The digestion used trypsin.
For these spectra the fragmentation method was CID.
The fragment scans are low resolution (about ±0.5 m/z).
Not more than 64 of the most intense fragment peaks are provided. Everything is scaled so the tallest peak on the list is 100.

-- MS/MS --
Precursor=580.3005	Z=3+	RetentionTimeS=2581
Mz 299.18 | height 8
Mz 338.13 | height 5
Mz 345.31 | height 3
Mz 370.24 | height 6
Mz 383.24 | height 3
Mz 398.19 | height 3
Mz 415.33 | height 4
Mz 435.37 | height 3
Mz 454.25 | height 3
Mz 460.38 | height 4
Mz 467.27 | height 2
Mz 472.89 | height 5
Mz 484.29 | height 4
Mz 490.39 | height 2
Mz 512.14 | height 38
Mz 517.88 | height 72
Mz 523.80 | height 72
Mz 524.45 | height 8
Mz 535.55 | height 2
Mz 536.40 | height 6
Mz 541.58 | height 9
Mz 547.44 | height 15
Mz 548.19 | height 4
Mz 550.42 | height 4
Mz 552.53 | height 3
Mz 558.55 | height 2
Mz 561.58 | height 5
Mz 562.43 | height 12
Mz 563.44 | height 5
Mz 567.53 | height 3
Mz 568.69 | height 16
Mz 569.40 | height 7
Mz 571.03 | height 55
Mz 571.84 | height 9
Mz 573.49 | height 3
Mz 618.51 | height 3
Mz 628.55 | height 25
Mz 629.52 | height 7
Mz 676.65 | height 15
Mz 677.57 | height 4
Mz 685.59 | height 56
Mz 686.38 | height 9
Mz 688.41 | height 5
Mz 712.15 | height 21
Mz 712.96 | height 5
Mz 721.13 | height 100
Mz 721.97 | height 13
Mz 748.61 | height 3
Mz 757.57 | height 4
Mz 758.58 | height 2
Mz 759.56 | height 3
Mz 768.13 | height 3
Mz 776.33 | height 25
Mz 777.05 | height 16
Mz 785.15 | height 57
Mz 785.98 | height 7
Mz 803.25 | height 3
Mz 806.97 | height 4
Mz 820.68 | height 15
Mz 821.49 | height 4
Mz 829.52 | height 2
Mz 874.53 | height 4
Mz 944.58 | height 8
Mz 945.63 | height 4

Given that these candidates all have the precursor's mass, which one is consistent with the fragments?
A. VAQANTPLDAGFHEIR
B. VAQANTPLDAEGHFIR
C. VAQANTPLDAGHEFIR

The answer is B. b and y ion matches: 13 for A, 16 for B and 14 for C.

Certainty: 0.99
Explained peaks:
b3: 299.18
b4: 370.24
y3: 435.37
y8 2+: 472.89
b5: 484.29
y14 3+: 523.80
y11 2+: 628.55
y12-H2O 2+: 676.65
y12 2+: 685.59
y13-H2O 2+: 712.15
y13 2+: 721.13
y14 2+: 785.15
y15 2+: 820.68
y7: 829.52
y8: 944.58
y8 isotope: 945.63